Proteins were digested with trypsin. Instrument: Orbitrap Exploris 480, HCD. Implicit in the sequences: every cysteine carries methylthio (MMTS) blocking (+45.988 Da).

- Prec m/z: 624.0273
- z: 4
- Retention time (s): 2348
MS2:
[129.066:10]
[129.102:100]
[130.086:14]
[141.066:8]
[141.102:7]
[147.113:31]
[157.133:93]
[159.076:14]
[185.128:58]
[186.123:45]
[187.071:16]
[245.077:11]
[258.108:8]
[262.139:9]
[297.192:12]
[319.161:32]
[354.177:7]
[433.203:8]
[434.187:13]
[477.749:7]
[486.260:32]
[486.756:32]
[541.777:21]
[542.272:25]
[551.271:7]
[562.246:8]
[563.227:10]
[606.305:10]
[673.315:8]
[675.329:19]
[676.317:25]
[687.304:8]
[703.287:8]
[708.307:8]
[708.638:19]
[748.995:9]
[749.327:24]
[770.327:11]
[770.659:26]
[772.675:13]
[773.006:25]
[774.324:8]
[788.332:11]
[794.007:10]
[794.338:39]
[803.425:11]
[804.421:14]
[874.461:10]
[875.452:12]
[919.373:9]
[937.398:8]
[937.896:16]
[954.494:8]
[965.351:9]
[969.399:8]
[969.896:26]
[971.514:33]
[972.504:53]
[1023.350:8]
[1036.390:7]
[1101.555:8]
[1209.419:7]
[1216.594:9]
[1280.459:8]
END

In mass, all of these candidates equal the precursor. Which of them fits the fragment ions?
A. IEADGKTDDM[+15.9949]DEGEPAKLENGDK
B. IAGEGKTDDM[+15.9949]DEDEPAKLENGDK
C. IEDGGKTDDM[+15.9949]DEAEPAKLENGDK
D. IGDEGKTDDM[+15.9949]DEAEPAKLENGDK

B, IAGEGKTDDM[+15.9949]DEDEPAKLENGDK. Per candidate, the matched b and y ions number 11 for A, 15 for B, 11 for C and 11 for D.

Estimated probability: 99%
Ion assignments: y1-H2O = 129.102, y1-NH3 = 130.086, y1 = 147.113, a2 = 157.133, b2 = 185.128, internal AGE = 258.108, y2 = 262.139, internal PAK = 297.192, y3 = 319.161, y4 = 433.203, y9-NH3^2+ = 477.749, y9^2+ = 486.260, y10-H2O^2+ = 541.777, y10-NH3^2+ = 542.272, y5 = 562.246, y6 = 675.329, y19^3+ = 708.307, y19^3+ iso1 = 708.638, y21^3+ = 770.327, y21^3+ iso1 = 770.659, y22^3+ = 794.007, y7 = 803.425, y8 = 874.461, y17-CH4SO^2+ = 937.398, y17-CH4SO^2+ iso1 = 937.896, y9-NH3 = 954.494, y17^2+ = 969.399, y9 = 971.514